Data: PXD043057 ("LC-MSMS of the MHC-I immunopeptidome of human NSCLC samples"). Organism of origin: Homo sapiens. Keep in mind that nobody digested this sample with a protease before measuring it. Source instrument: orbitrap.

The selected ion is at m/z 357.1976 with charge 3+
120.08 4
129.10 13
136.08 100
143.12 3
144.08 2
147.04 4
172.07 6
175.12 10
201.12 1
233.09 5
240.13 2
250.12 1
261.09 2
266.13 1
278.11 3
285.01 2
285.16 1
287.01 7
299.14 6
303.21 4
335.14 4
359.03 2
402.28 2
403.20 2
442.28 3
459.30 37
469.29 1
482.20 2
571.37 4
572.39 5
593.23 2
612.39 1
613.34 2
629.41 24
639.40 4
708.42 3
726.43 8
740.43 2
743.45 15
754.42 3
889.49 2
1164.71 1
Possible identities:
1. YYNGIGVKR, 0.99
Modifications: none
Chemical formula: C49H76N14O13
Calculated mass: 1068.5716 Da
Mass error: -0.6 ppm
Bond coverage: 7 of 8
From protein: Protein sel-1 homolog 1 (SEL1L, Q9UBV2)
Location: 493-501
Taxon: Homo sapiens
Ions assigned: 136.08 = imm(Y), 144.08 = internal-NG-CO, 172.07 = internal-NG, 175.12 = y1, 250.12 = internal-YN-CO, 278.11 = internal-YN, 285.16 = internal-NGI, 299.14 = a2, 303.21 = y2, 335.14 = internal-YNG, 402.28 = y3, 442.28 = y4-NH3, 459.30 = y4, 572.39 = y5, 612.39 = y6-NH3, 629.41 = y6, 726.43 = y7-NH3, 743.45 = y7, 889.49 = y8-NH3